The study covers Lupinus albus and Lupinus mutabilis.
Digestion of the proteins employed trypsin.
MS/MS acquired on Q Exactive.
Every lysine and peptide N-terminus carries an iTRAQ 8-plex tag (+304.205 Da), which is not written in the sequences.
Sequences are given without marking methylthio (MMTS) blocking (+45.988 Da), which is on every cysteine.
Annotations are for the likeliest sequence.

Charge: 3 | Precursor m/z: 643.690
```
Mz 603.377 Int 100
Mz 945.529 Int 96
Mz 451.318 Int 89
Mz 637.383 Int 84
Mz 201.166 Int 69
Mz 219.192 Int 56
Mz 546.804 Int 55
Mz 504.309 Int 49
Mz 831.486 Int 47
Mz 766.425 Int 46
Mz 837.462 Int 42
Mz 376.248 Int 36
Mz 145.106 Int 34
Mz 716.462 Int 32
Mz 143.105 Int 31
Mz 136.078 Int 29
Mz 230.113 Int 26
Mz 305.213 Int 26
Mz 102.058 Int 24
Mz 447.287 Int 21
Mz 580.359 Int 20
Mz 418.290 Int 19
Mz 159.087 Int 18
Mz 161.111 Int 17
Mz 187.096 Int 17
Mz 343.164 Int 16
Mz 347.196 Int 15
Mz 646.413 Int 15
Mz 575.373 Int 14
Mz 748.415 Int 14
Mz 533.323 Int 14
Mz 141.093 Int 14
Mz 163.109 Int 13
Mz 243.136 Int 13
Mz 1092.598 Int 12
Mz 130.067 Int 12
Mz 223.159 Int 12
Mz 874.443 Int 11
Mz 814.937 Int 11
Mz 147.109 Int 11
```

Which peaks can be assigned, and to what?
603.377 b4 | 945.529 b7 | 451.318 y1 | 637.383 y3 | 504.309 b3 | 831.486 b6 | 766.425 y4 | 837.462 y5 | 376.248 b1 | 716.462 b5 | 305.213 tag ion | 447.287 b2 | 580.359 y2 | 343.164 internal LDN | 748.415 y4-18 | 1092.598 b8

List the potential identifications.
1) AAGVLDNFAEGEK | secure

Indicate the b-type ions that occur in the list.
b1, b2, b3, b4, b5, b6, b7 and b8.

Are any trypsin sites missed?
No, none.

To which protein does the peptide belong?
Putative NADH-ubiquinone reductase complex 1 MLRQ subunit (Lalb_Chr11g0070541, A0A6A4PSG5, Lupinus albus), residues 47 to 59 (other genes whose proteins hold it: 3).